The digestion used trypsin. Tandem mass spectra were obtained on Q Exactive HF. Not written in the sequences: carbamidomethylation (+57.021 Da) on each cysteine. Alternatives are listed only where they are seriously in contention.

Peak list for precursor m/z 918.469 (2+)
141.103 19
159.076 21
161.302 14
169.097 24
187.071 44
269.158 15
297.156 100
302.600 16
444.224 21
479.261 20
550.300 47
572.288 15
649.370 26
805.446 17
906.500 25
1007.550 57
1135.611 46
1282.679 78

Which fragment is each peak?
479.261: y4; 550.300: y5; 649.370: y6; 805.446: y8; 906.500: y9; 1007.550: y10; 1135.611: y11; 1282.679: y12; 187.071: b2; 159.076: a2; 141.103: int AP-CO; 169.097: int AP; 297.156: int PAQ; 444.224: int PAQF

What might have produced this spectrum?
DAAPAQFQTTGVVAGFQK
Posterior probability: 0.99

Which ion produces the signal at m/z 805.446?
The peak at m/z 805.446 is y8: the last 8 residues (GVVAGFQK), charge 1+.

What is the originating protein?
Peptidyl-prolyl cis-trans isomerase (PWF71_09945, A0AAJ5SH46, Microbacterium maritypicum), residues 253 to 270 (shared; other genes: 3).